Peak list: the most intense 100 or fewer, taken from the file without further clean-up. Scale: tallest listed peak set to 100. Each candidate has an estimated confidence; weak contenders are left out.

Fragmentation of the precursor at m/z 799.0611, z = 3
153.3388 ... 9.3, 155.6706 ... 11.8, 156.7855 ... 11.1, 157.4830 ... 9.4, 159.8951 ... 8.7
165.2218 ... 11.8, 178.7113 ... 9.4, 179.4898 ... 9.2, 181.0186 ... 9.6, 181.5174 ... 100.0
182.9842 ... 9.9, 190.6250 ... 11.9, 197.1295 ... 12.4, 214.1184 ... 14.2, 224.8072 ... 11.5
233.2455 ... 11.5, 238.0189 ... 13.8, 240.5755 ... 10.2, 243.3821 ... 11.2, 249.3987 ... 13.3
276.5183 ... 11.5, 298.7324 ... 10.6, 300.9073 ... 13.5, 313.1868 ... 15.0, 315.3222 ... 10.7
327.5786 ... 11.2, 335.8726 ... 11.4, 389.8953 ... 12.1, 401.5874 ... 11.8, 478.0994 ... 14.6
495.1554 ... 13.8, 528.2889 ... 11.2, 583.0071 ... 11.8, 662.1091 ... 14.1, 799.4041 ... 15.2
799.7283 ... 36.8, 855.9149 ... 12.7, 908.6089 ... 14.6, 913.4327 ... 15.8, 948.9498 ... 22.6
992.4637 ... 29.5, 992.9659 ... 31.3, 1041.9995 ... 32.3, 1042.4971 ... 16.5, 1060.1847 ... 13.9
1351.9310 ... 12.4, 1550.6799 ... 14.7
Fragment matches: y23++ 1041.9995; y22++ M+1 992.9659; y22++ 992.4637; y21++ 948.9498; y23++ M+1 1042.4971; b10 913.4327; b3 313.1868; b2 214.1184; y19++ 855.9149
Proposed peptide: VNVVSADGGNGNGVSPSPSRGPASGR (possible)

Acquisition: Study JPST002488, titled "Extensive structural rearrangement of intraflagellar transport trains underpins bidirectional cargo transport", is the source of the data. The sample comes from Chlamydomonas reinhardtii. Cleavage enzyme: trypsin. Instrument | Orbitrap Eclipse.